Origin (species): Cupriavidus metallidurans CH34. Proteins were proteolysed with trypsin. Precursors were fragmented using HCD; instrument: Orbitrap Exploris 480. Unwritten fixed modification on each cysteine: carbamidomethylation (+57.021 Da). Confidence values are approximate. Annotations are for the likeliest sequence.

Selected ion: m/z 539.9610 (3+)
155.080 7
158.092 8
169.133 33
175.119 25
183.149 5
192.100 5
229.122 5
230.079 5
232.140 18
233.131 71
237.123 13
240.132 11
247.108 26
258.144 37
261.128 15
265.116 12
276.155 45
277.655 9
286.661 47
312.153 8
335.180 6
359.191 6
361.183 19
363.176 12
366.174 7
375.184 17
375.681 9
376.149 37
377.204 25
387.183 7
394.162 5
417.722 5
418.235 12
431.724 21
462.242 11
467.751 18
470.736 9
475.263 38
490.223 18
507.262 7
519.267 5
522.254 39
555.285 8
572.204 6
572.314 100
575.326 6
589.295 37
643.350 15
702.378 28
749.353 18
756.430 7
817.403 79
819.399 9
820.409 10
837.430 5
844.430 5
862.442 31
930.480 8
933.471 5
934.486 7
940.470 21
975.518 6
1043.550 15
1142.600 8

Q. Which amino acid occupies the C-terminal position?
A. R = arginine.

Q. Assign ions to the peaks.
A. 158.092 -> y1-NH3 | 175.119 -> y1 | 183.149 -> a2 | 240.132 -> internal VGT-H2O | 258.144 -> internal VGT | 277.655 -> y6-H2O^2 | 286.661 -> y6^2 | 363.176 -> internal PAGH | 418.235 -> y4 | 431.724 -> b9^2 | 462.242 -> internal PAGHV | 475.263 -> y5 | 519.267 -> internal PAGHVG | 555.285 -> y6-NH3 | 572.314 -> y6 | 575.326 -> b6 | 643.350 -> y7 | 756.430 -> y8 | 844.430 -> b9-H2O | 862.442 -> b9 | 975.518 -> b10 | 1043.550 -> y11 | 1142.600 -> y12

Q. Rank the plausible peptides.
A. IPAGHVGTELAPGTAAR (near certain, 99%)
Likely also present: M[Oxidation]IDIVEEGR (2+, m/z 539.27): 232.140 -> y2 | 261.128 -> b2 | 361.183 -> y3 | 490.223 -> y4 | 589.295 -> y5 | 702.378 -> y6 | 817.403 -> y7